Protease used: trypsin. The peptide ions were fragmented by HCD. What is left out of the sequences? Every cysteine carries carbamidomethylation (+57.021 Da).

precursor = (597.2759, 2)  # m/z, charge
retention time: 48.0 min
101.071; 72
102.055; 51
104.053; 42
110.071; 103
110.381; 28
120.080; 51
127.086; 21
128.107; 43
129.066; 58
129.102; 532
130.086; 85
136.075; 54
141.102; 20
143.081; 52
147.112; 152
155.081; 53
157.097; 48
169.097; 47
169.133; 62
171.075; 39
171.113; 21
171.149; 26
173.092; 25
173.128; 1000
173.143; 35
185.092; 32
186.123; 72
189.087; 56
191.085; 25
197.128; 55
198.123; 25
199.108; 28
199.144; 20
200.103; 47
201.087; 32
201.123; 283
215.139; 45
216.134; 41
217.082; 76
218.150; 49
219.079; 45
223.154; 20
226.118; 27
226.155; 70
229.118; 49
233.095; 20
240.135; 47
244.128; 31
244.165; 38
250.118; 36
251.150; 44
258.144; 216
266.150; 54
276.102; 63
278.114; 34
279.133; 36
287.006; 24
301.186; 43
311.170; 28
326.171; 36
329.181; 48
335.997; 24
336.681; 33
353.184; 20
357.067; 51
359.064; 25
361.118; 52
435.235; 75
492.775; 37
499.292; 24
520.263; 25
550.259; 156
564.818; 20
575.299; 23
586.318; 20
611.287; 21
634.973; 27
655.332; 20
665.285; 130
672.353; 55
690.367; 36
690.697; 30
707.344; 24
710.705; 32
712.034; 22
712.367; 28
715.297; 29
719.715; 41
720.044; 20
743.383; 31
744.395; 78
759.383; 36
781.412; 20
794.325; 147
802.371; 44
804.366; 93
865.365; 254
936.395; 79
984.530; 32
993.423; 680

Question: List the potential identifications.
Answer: SIGAAEDDRPY
ID confidence: confident, 99%

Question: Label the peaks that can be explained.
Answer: 173.13 [a2+] | 993.42 [y9+] | 201.12 [b2+] | 865.37 [y7+] | 258.14 [b3+] | 550.26 [y4+] | 794.33 [y6+] | 665.29 [y5+] | 936.40 [y8+] | 435.24 [y3+] | 101.07 [internal GA-CO] | 129.07 [internal GA] | 136.08 [immonium Y] | 143.08 [internal AA] | 102.06 [immonium E] | 329.18 [b4+] | 200.10 [internal GAA] | 240.14 [b3-H2O+] | 301.19 [a4+] | 279.13 [y2+] | 201.09 [internal AE] | 311.17 [b4-H2O+] | 173.09 [internal AE-CO] | 171.11 [internal IG]

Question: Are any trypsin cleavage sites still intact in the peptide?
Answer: There are none.

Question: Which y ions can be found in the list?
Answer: y2, y3, y4, y5, y6, y7, y8 and y9.

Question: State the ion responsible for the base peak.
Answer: The identity of the m/z 173.128 peak is a2+: the first 2 residues (SI), charge 1+, minus CO.